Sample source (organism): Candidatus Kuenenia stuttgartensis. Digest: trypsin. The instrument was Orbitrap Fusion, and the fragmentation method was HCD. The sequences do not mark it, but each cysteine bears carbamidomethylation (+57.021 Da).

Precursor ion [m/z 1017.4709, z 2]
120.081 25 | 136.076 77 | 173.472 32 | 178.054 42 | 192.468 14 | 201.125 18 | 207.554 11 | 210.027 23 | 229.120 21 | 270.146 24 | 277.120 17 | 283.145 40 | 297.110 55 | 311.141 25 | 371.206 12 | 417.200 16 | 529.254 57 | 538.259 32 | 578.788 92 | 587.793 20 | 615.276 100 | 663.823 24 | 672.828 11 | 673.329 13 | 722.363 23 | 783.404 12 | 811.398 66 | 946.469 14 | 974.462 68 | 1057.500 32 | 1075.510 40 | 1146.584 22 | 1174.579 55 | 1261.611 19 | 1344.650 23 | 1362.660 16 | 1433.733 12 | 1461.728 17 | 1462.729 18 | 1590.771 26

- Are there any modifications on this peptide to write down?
  Nope.

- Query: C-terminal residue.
  Aspartate (D)

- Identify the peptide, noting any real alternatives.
  RVDEDPVYTVSTVEFYD (0.99)

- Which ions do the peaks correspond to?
  615.28 -> b5, 578.79 -> b10-H2O++, 136.08 -> imm(Y), 974.46 -> b8, 811.40 -> b7, 529.25 -> b9-H2O++, 297.11 -> y2, 1174.58 -> b10, 1075.51 -> b9, 283.15 -> int. FY-CO, 1057.50 -> b9-H2O, 538.26 -> b9++, 1590.77 -> b14, 311.14 -> int. FY, 120.08 -> imm(F), 722.36 -> b13-H2O++, 1344.65 -> b12-H2O, 1146.58 -> a10, 229.12 -> int. VE, 587.79 -> b10++, 1261.61 -> b11, 201.13 -> int. TV, 1462.73 -> b13 iso1, 1461.73 -> b13, 277.12 -> int. EF, 1362.66 -> b12, 417.20 -> int. STVE, 946.47 -> a8, 673.33 -> b12-H2O++ iso1, 1433.73 -> a13, 783.40 -> a7, 371.21 -> b3, 672.83 -> b12-H2O++

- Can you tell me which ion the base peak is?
  m/z 615.276 represents b5, namely the first 5 residues (RVDED), charge 1+.